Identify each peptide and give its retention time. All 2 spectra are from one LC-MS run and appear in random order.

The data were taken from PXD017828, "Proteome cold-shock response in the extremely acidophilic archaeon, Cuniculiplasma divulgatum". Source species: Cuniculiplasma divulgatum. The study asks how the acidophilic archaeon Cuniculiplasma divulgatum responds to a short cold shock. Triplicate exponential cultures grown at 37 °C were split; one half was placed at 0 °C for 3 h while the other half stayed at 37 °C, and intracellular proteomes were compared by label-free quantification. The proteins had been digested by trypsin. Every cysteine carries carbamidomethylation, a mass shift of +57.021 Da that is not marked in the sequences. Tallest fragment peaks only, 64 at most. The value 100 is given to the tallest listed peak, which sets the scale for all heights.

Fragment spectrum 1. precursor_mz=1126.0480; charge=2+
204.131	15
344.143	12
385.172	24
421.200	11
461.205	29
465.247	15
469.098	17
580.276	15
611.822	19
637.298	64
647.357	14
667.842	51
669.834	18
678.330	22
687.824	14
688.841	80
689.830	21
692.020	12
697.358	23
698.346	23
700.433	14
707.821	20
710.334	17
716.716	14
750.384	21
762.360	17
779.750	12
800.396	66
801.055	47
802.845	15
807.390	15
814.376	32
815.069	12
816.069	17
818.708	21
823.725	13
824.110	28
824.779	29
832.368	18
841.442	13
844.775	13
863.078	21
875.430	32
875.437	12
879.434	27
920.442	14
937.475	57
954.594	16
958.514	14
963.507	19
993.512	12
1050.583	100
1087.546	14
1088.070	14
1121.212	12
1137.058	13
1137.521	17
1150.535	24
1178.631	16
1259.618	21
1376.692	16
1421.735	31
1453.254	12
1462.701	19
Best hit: MIDTPFGIPSAEIEIGDFNGK
Certainty: 99%
Assignments: 204.131 y(2) | 465.247 y(4) | 580.276 y(5) | 637.298 y(6) | 750.384 y(7) | 879.434 y(8) | 1376.692 y(13) | 688.841 y(13)(2+) | 461.205 b(4) | 762.360 b(7) | 875.430 b(8) | 1259.618 b(12) | 937.475 y(18)-H2O(2+) | 385.172 int(PSAE)
RT (min): 76.1

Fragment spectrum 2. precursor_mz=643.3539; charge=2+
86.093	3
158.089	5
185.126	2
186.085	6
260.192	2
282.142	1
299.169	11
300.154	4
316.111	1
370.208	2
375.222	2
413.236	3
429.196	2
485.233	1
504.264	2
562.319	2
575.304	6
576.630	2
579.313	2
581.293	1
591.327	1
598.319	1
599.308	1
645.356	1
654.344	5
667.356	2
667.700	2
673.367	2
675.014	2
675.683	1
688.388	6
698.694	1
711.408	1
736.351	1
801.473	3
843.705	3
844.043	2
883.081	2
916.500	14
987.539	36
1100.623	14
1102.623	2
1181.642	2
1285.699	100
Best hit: NALADILAEDIK
Certainty: 99%
Assignments: 260.192 y(2) | 375.222 y(3) | 504.264 y(4) | 575.304 y(5) | 688.388 y(6) | 801.473 y(7) | 916.500 y(8) | 987.539 y(9) | 1100.623 y(10) | 186.085 b(2) | 299.169 b(3) | 370.208 b(4) | 485.233 b(5) | 598.319 b(6) | 711.408 b(7) | 282.142 b(3)-NH3 | 581.293 b(6)-NH3 | 1285.699 precursor | 300.154 int(LAD) | 316.111 int(AED) | 413.236 int(LADI) | 429.196 int(LAED)
RT (min): 68.8